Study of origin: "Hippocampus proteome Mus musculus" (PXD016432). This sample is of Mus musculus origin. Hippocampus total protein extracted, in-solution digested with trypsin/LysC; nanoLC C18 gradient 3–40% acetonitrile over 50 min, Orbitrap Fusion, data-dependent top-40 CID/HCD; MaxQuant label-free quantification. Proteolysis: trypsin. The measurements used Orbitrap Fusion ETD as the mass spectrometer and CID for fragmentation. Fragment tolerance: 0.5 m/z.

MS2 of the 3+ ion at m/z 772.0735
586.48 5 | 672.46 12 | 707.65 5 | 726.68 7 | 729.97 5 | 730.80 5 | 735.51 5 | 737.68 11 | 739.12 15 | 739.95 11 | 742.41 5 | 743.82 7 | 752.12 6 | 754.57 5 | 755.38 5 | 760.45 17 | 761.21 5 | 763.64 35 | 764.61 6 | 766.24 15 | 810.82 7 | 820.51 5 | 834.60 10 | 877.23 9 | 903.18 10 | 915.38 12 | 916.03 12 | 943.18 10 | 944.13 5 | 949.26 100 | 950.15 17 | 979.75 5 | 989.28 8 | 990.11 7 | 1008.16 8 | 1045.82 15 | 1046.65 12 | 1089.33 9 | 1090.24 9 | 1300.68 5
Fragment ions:
ion	m/z
y12++	739.12
y15++ +TKV	903.18
y17++ +GD	989.28
y18++ +I	1045.82
y19++ +S	1089.33
b13++	742.41
b16++ +SC(+57.02)V	915.38
b17++ +K	979.75
y12-H2O++	729.97
b8-H2O+	820.51
prec-H2O+++	766.24
Proposed peptide: HSIGDTKVPFC(+57.02)LQSC(+57.02)VKPLK
Posterior probability: 0.90
Competing matches: none
Precursor error: +0.6 ppm | Intensity explained: 23% | Backbone bonds with an ion: 8 of 19 | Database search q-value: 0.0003 | Source protein: Glutaminase kidney isoform, mitochondrial (Gls, D3Z7P3) | Location: 278-297 | Organism: Mus musculus | Observed mass: 2313.199 Da